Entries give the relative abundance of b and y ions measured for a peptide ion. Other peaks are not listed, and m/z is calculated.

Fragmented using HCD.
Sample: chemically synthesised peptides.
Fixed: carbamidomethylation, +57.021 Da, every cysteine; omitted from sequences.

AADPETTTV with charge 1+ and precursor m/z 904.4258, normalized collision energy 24
219.134	1	y2
258.108	2	b3
320.182	1	y3
355.161	3	b4
421.229	5	y4
484.204	25	b5
550.272	1	y5
585.251	50	b6
647.325	90	y6
686.299	100	b7
762.352	21	y7
787.347	62	b8
833.389	1	y8

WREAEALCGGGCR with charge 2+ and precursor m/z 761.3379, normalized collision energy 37
175.119	100	y1
343.188	25	b2
506.214	30	y5
666.245	15	y6
672.310	20	b5
743.347	41	b6
779.329	21	y7
850.366	34	y8
856.431	21	b7
979.408	15	y9
1050.446	27	y10
1179.488	43	y11
1347.557	19	b12

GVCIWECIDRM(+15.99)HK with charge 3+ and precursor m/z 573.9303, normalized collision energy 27
147.113	6	y1
157.097	12	b2
317.128	22	b3
430.212	2	b4
488.229	5	y7^2+
552.750	8	y8^2+
587.308	3	y4
645.790	76	y9^2+
702.332	44	y10^2+
702.335	44	y5
782.347	100	y11^2+

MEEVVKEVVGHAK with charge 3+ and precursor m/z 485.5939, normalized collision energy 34
147.113	56	y1
218.150	33	y2
261.090	52	b2
355.209	21	y3
390.133	28	b3
412.230	59	y4
423.207	12	b7^2+
434.256	43	y8^2+
483.790	21	y9^2+
489.201	15	b4
511.299	58	y5
533.324	13	y10^2+
597.846	65	y11^2+
610.367	37	y6
662.367	100	y12^2+
739.410	79	y7
845.407	12	b7
867.505	59	y8
966.573	31	y9

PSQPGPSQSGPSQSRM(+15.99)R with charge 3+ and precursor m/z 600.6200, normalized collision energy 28
185.092	3	b2
313.151	12	b3
410.203	2	b4
511.246	2	y9^2+
575.275	2	y10^2+
667.318	3	y12^2+
695.828	5	y13^2+
744.355	100	y14^2+
808.384	4	y15^2+
851.900	14	y16^2+